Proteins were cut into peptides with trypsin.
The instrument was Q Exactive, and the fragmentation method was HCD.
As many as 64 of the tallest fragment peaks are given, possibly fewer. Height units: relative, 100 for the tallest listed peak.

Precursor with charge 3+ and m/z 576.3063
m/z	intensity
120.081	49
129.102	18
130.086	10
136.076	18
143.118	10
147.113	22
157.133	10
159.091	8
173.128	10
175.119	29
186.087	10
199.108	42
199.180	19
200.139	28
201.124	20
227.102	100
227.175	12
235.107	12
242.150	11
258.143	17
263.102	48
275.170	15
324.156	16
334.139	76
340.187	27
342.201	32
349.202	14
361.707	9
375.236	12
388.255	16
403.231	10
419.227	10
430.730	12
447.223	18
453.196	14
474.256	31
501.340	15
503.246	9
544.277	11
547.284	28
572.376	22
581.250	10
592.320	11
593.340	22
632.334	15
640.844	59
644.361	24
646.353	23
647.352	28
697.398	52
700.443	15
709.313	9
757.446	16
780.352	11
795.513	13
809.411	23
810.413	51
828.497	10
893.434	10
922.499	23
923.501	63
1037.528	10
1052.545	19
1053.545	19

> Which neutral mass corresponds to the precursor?
Applying (m/z − 1.00728) × 3 yields 1725.897 Da.

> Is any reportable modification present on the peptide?
No.

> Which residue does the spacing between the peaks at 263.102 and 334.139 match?
They sit 71.037 apart, and that matches alanine (A) (residue mass 71.037).

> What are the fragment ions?
| m/z | ion |
|---|---|
| 334.139 | b3 |
| 640.844 | y11++ |
| 120.081 | imm(F) |
| 263.102 | b2 |
| 572.376 | y5 |
| 147.113 | y1 |
| 129.102 | y1-H2O |
| 447.223 | b4 |
| 258.143 | y2-NH3 |
| 324.156 | int. PPE |
| 388.255 | y3 |
| 632.334 | y11-NH3++ |
| 275.170 | y2 |
| 501.340 | y4 |
| 453.196 | int. PPEE |
| 235.107 | a2 |
| 592.320 | y10++ |
| 544.277 | b5 |
| 419.227 | a4 |
| 130.086 | y1-NH3 |
| 828.497 | y7 |
| 709.313 | int. PPEEQQ |

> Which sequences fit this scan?
FDALPPEEQQALLQK [99%]